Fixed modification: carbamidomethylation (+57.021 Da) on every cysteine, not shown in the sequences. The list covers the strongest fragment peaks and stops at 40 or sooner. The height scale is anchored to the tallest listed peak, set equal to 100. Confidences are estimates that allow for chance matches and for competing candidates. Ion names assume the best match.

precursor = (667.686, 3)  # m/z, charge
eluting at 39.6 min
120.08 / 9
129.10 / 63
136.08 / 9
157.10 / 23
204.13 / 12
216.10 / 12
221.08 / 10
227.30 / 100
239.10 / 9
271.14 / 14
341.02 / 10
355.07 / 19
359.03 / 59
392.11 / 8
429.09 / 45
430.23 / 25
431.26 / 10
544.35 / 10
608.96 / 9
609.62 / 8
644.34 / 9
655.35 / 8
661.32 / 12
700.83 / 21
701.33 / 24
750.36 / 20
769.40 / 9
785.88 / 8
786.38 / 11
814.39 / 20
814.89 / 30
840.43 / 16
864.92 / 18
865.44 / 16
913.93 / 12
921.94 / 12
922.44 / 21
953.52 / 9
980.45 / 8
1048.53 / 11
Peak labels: [(431.26, "y4"), (544.35, "y5"), (1048.53, "y9"), (655.35, "b5"), (769.40, "b6"), (840.43, "b7"), (953.52, "b8"), (129.10, "y1-H2O")]
Likeliest peptide: RLQEQNAIDM(ox)EIIVNAK
P(correct): 90%
Runners-up: -
Molecular formula: C84H145N25O29S | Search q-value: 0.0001 | From protein: UTP--glucose-1-phosphate uridylyltransferase (UGP2, Q16851) | Protein positions: 341-357 | Protein's organism: Homo sapiens

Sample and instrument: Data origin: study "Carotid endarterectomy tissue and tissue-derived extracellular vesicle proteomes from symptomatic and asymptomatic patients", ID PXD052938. Biological source: Homo sapiens. Proteins were cut into peptides with trypsin. Note that the data were acquired on Orbitrap Exploris 480 with HCD fragmentation.